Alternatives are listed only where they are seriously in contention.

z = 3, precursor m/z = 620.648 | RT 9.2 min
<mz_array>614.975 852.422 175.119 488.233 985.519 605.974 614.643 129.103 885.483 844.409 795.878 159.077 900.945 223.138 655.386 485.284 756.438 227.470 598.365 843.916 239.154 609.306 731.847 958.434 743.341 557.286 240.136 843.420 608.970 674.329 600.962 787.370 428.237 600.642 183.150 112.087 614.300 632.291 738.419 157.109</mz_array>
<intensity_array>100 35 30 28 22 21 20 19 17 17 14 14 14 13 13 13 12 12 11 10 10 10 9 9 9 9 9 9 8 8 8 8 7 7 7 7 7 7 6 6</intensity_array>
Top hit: RLQSIGTENTEE[Carbamidomethyl]NRR [0.55] / RLQSIGTENTE[Carbamidomethyl]ENRR [0.20] / other [0.25]
The fragments leave the site open.
Neutral mass: 1858.922 Da
Peaks accounted for (top candidate): y1 (175.119), y3++ (223.138), y7++ (488.233), y12++ (731.847), y13++ (795.878), y14++ (852.422), b4 (485.284), b5 (598.365), b6 (655.386), b7 (756.438), b8 (885.483), b14++ (843.420), y1-H2O (157.109), y3-NH3 (428.237), y4-NH3 (614.300), y5-NH3 (743.341), y7-NH3 (958.434), y13-NH3++ (787.370), y14-NH3++ (843.916), b7-H2O (738.419), precursor-H2O+++ (614.643), precursor-NH3+++ (614.975), int GT (159.077), imm. R-NH3 (112.087)

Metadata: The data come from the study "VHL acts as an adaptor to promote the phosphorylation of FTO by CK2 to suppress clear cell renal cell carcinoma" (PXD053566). The sample was sourced from Homo sapiens. Enzyme: trypsin. The fragmentation method was HCD, and the measurements were made on Q Exactive HF.